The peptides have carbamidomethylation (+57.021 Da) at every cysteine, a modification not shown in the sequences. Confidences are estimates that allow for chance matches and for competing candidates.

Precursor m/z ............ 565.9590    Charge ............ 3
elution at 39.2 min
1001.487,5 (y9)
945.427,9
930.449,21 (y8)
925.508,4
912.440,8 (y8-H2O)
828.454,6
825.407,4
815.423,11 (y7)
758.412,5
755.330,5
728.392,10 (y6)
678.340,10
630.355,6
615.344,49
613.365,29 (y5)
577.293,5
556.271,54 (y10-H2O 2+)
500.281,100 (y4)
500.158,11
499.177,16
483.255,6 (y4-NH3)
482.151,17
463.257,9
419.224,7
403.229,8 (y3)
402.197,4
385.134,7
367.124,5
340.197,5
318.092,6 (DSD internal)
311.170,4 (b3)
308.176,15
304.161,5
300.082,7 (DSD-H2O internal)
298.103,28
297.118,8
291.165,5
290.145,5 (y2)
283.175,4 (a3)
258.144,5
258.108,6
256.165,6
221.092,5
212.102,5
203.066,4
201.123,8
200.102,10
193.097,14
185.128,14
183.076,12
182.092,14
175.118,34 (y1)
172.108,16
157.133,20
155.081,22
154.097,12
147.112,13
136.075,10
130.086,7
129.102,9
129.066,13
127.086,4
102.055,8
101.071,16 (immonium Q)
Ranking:
* VPNGAKQADSDIPLDR [secure]
Elemental formula: C71H118N22O26
Theoretical neutral mass: 1694.8588 Da
Mass error: -2.1 ppm
Intensity explained: 41%
Backbone bonds with an ion: 10 of 15
Protein match: Large ribosomal subunit protein mL62 (MRPL58, Q14197)
Position in protein: 61-76
Protein's organism: Homo sapiens
Precursor neutral mass: 1694.855 Da
Stretches of unproven order: V1-N3, G4-Q7

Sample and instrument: organism=Homo sapiens. Recorded for this sample: method: strong cation exchange fractionation; extract: strong cation exchange peptide fraction; fraction: SCX fraction 2. The proteins were cleaved with trypsin. Fragmentation method: HCD.